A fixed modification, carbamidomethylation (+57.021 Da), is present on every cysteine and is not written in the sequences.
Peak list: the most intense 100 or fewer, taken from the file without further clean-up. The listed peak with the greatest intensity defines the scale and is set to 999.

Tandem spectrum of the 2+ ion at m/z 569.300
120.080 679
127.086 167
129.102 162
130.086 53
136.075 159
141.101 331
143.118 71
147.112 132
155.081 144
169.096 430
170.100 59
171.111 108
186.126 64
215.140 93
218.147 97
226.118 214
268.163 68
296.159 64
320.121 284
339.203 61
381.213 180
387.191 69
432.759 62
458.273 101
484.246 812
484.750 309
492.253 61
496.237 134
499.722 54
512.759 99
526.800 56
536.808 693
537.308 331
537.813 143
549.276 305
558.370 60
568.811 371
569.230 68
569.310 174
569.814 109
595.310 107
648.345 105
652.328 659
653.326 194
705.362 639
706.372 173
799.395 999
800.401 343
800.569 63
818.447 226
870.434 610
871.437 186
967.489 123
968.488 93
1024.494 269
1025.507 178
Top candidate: LGPAFGVDYAK (almost certain, 99%)
Intensity explained: 64%
Backbone bonds with an ion: 10 of 10
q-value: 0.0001
Protein match: Cohesin subunit scc-3 (scc-3, Q19555)
Peak assignments:
120.08  immonium F
127.09  internal GP-CO
129.10  y1-H2O
130.09  y1-NH3
136.08  immonium Y
141.10  internal PA-CO
143.12  a2
147.11  y1
155.08  internal GP
169.10  internal PA
170.10  internal PA isotope
171.11  b2
218.15  y2
226.12  internal GPA
268.16  b3
339.20  b4
381.21  y3
484.25  y9²⁺
484.75  y9²⁺ isotope
496.24  y4
512.76  y10²⁺
595.31  y5
652.33  y6
653.33  y6 isotope
799.40  y7
800.40  y7 isotope
870.43  y8
871.44  y8 isotope
967.49  y9
968.49  y9 isotope
1024.49  y10

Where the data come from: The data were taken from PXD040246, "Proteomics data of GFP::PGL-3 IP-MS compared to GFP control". The sample material stems from Caenorhabditis elegans. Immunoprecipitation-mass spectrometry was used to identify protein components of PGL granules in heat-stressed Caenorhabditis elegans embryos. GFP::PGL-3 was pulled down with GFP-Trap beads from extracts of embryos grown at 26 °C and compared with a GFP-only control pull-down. Recorded for this sample: material: embryos; treatment: heat stress (26 °C); extract: GFP-Trap immunoprecipitation. The proteins underwent trypsin digestion. The mass spectrometer used was Orbitrap Exploris 480, with HCD as the fragmentation method.